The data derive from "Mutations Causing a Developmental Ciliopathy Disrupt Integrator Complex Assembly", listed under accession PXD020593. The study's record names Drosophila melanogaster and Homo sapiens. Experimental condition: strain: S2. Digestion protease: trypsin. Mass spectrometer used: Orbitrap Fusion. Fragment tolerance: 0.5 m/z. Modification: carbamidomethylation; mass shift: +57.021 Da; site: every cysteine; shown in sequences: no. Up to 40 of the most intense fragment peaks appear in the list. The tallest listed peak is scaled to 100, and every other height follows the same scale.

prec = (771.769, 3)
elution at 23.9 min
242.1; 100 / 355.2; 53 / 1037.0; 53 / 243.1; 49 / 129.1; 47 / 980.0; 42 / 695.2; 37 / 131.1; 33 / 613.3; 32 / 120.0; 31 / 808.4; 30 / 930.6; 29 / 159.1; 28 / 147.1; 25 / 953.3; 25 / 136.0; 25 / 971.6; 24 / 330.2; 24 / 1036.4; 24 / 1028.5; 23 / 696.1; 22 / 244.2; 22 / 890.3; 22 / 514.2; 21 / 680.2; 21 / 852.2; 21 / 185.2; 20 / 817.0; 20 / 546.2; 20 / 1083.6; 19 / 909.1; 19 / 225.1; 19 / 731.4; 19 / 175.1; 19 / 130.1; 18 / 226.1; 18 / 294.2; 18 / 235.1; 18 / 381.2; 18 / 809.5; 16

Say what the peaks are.
120.0: imm. F, 129.1: y1-H2O, 147.1: y1, 225.1: b2-NH3, 242.1: b2, 294.2: y2, 355.2: b3, 381.2: y3, 695.2: y6, 808.4: y7, 930.6: y17++, 980.0: y18++, 1037.0: y19++

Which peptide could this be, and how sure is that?
IQIVNQNKPIAANTISNISFK
Confidence in the match: 99%

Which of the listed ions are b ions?
b2 and b3.